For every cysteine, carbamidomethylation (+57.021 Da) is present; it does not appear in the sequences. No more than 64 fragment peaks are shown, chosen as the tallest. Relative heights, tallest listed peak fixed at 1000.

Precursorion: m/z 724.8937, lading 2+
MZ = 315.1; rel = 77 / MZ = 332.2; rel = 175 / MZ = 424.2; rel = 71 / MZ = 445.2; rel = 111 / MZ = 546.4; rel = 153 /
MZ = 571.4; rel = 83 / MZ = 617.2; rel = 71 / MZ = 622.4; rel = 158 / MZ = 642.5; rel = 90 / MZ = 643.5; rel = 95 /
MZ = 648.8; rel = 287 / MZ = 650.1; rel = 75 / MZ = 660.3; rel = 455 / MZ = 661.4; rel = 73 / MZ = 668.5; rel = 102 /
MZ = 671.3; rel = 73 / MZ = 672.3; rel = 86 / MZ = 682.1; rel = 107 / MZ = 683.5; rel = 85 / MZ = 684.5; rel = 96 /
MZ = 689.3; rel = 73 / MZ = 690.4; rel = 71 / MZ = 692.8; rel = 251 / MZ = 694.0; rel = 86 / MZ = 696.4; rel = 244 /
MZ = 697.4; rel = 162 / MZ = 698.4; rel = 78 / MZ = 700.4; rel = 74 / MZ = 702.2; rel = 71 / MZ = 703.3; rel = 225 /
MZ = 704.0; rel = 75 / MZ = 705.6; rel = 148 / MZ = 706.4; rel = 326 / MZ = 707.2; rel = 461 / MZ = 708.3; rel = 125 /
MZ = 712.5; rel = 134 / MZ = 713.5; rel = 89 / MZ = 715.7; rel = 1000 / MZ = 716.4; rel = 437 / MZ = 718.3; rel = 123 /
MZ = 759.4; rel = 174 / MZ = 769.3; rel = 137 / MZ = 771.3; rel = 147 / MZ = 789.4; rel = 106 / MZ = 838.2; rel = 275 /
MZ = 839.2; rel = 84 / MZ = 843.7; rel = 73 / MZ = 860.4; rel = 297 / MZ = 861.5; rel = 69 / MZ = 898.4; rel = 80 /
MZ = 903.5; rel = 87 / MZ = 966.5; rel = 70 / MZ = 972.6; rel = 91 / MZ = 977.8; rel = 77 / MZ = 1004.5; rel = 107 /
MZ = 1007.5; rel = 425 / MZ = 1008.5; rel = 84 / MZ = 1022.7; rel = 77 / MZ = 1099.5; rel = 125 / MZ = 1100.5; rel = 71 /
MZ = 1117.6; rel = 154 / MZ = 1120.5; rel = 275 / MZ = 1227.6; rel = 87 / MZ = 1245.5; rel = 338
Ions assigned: 315.1 y3-NH3, 332.2 y3, 424.2 b5-H2O, 445.2 y4, 546.4 y5, 617.2 y11++, 660.3 y6, 661.4 y6 isotope, 672.3 b7-H2O, 689.3 y13++, 715.7 parent-H2O++, 759.4 y7, 771.3 b8-H2O, 789.4 b8, 860.4 y8, 861.5 y8 isotope, 903.5 b9, 1004.5 b10, 1007.5 y9, 1008.5 y9 isotope, 1099.5 b11-H2O, 1117.6 b11, 1120.5 y10, 1227.6 b12-H2O, 1245.5 b12
Possible sequences:
1. AGSILM[Oxidation]TVNTLQGK (near certain)
Modified residues: oxidation on M6; Chemical formula: C61H109N17O21S; Backbone bonds with an ion: 11 of 13; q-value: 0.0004; Order taken from the database: G2-S3, G13-K14

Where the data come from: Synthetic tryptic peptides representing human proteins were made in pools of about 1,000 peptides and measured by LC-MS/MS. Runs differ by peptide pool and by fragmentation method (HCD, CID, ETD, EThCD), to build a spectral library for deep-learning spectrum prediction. MS/MS on Orbitrap Fusion ETD, fragmentation by CID. The fragment scans are low resolution (about ±0.5 m/z). The sample consists of synthetic peptides.